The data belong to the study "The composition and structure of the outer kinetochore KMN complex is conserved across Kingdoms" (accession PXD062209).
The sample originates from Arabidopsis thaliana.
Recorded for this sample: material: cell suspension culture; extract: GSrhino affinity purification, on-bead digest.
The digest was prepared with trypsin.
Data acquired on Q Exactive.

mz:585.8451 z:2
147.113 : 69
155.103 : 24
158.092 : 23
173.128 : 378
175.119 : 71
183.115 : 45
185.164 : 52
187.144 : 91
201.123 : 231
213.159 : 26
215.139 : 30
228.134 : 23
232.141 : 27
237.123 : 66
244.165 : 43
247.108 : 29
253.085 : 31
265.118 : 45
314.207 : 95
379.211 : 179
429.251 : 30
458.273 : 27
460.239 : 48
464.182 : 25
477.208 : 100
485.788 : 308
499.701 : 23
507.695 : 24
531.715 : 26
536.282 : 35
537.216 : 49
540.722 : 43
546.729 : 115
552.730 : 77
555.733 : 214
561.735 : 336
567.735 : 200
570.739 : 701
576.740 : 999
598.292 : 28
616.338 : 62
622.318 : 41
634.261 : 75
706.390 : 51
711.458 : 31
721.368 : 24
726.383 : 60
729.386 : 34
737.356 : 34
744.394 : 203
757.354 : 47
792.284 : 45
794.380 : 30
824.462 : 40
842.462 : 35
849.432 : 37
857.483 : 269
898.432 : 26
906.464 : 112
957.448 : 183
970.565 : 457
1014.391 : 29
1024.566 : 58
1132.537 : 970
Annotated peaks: y1 at 147.113 | y4 at 460.239 | y5 at 616.338 | y6 at 744.394 | y7 at 857.483 | y7(2+) at 429.251 | y8 at 970.565 | y8(2+) at 485.788 | b2 at 201.123 | b3 at 314.207 | b6 at 711.458 | b9 at 1024.566 | y6-18 at 726.383 | b2-18 at 183.115 | a2 at 173.128
Candidate: TVLLQRPTDK [0.99]
Mods: none
Calculated mass: 1169.6768 Da
Precursor mass error: -1.0 ppm
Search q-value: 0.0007